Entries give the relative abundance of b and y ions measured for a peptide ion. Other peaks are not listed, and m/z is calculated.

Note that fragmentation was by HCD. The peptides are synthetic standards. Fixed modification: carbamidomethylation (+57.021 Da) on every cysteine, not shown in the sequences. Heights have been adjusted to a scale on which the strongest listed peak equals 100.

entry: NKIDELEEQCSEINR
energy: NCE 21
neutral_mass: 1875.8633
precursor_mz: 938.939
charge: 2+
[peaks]
175.119,42 y_1
243.145,89 b_2
289.162,49 y_2
356.229,63 b_3
471.256,48 b_4
618.321,37 y_5
713.383,59 b_6
778.351,47 y_6
842.425,60 b_7
906.410,55 y_7
971.468,47 b_8
1035.452,76 y_8
1164.495,76 y_9
1277.579,69 y_10
1406.622,100 y_11
1521.649,100 y_12
1588.716,39 b_13
1634.733,71 y_13
END

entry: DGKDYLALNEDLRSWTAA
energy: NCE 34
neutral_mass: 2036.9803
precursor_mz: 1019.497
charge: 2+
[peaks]
161.092,4 y_2
173.056,3 b_2
262.140,3 y_3
301.151,28 b_3
416.178,86 b_4
448.219,2 y_4
579.241,51 b_5
674.325,9 b_12(2+)
691.352,18 y_6
692.325,34 b_6
752.376,4 b_13(2+)
763.362,23 b_7
804.436,100 y_7
876.446,12 b_8
919.463,20 y_8
933.473,3 y_16(2+)
961.984,4 y_17(2+)
990.489,2 b_9
1048.506,20 y_9
1162.549,65 y_10
1234.559,6 b_11
1275.633,56 y_11
1346.670,71 y_12
1459.754,21 y_13
1622.817,3 y_14
END

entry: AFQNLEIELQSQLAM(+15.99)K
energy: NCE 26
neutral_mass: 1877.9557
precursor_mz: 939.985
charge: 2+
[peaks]
147.113,6 y_1
219.113,15 b_2
294.148,20 y_2
347.171,18 b_3
365.185,34 y_3
461.214,24 b_4
478.269,24 y_4
574.298,42 b_5
606.328,10 y_5
693.360,42 y_6
703.341,24 b_6
816.425,17 b_7
821.419,39 y_7
830.932,8 y_14(2+)
934.503,52 y_8
945.468,15 b_8
1058.552,14 b_9
1063.545,93 y_9
1176.629,78 y_10
1186.610,8 b_10
1273.642,6 b_11
1305.672,100 y_11
1401.701,4 b_12
1418.756,20 y_12
1514.785,3 b_13
1532.799,28 y_13
END

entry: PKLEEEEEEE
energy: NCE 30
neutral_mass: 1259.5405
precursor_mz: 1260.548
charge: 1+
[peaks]
226.155,47 b_2
339.239,26 b_3
468.282,42 b_4
597.324,44 b_5
726.367,65 b_6
855.409,78 b_7
984.452,86 b_8
1113.495,100 b_9
1163.495,16 y_9
END

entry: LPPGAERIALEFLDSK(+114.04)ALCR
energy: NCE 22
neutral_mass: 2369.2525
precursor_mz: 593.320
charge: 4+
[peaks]
175.119,1 y_1
211.144,18 b_2
335.150,2 y_2
424.724,4 y_6(2+)
448.234,2 y_3
482.237,2 y_7(2+)
519.271,4 y_4
565.298,47 b_6
574.327,1 b_11(2+)
612.314,1 y_9(2+)
647.861,1 b_12(2+)
688.362,2 y_17(3+)
720.713,100 y_18(3+)
733.377,1 y_11(2+)
753.063,8 y_19(3+)
761.917,3 b_14(2+)
768.896,1 y_12(2+)
963.468,1 y_7
END

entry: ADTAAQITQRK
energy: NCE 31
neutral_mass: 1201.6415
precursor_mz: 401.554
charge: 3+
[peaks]
147.113,26 y_1
187.071,44 b_2
266.664,6 y_4(2+)
288.119,16 b_3
303.214,9 y_2
323.206,9 y_5(2+)
359.156,9 b_4
387.235,21 y_6(2+)
422.754,76 y_7(2+)
431.272,22 y_3
458.272,54 y_8(2+)
508.796,46 y_9(2+)
532.320,100 y_4
566.309,22 y_10(2+)
645.404,82 y_5
773.463,45 y_6
844.500,40 y_7
915.537,8 y_8
END

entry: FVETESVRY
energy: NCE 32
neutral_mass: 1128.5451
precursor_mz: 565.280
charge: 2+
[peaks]
247.144,16 b_2
338.182,4 y_2
376.187,2 b_3
437.251,3 y_3
524.283,15 y_4
653.325,12 y_5
754.373,38 y_6
883.416,100 y_7
982.484,11 y_8
END

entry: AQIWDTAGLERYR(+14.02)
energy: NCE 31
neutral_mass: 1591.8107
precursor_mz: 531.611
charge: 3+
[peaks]
189.135,3 y_1
200.103,36 b_2
313.187,4 b_3
404.227,1 y_6(2+)
439.746,2 y_7(2+)
490.270,37 y_8(2+)
508.299,2 y_3
547.783,27 y_9(2+)
640.823,89 y_10(2+)
697.365,100 y_11(2+)
761.394,1 y_12(2+)
1094.559,1 y_9
END

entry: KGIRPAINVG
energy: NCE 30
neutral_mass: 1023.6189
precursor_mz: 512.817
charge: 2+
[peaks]
175.108,19 y_2
186.124,11 b_2
289.151,4 y_3
368.745,7 b_7(2+)
425.767,100 b_8(2+)
455.309,6 b_4
475.301,57 b_9(2+)
570.325,2 y_6
623.399,5 b_6
736.483,22 b_7
839.510,2 y_8
850.526,60 b_8
896.531,15 y_9
END

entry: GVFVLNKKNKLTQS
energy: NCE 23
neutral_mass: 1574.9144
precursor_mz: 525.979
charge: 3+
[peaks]
106.050,3 y_1
157.097,19 b_2
234.108,1 y_2
304.166,9 b_3
335.156,1 y_3
403.234,3 b_4
530.809,6 y_9(2+)
587.351,24 y_10(2+)
621.390,1 b_11(2+)
636.885,27 y_11(2+)
671.914,2 b_12(2+)
690.378,2 y_6
710.420,100 y_12(2+)
735.943,5 b_13(2+)
END

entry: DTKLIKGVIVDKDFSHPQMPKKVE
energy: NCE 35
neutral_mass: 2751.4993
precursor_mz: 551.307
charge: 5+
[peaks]
148.060,70 y_1
173.092,2 b_3(2+)
217.082,20 b_2
247.129,31 y_2
300.689,12 y_5(2+)
345.177,14 b_3
350.224,2 b_6(2+)
365.199,4 y_9(3+)
366.210,1 y_6(2+)
375.224,23 y_3
378.734,5 b_7(2+)
394.210,3 y_10(3+)
428.269,6 b_8(2+)
437.606,3 b_12(3+)
443.232,5 y_11(3+)
458.261,38 b_4
475.949,7 b_13(3+)
478.765,100 y_8(2+)
481.575,3 y_12(3+)
484.811,3 b_9(2+)
503.319,6 y_4
524.273,13 y_13(3+)
534.345,2 b_10(2+)
547.295,10 y_9(2+)
562.615,16 y_14(3+)
571.345,21 b_5
590.811,12 y_10(2+)
591.858,5 b_11(2+)
595.638,23 y_15(3+)
599.668,7 b_16(3+)
600.372,32 y_5
633.333,21 y_16(3+)
664.345,14 y_11(2+)
666.356,4 y_17(3+)
674.705,3 b_18(3+)
685.363,15 y_18(3+)
699.440,4 b_6
713.419,6 b_13(2+)
718.386,3 b_19(3+)
721.858,16 y_12(2+)
728.061,6 y_19(3+)
731.412,12 y_6
756.461,3 b_7
785.906,5 y_13(2+)
843.419,13 y_14(2+)
855.530,6 b_8
859.471,2 y_7
892.954,8 y_15(2+)
898.999,3 b_16(2+)
949.496,2 y_16(2+)
956.523,10 y_8
END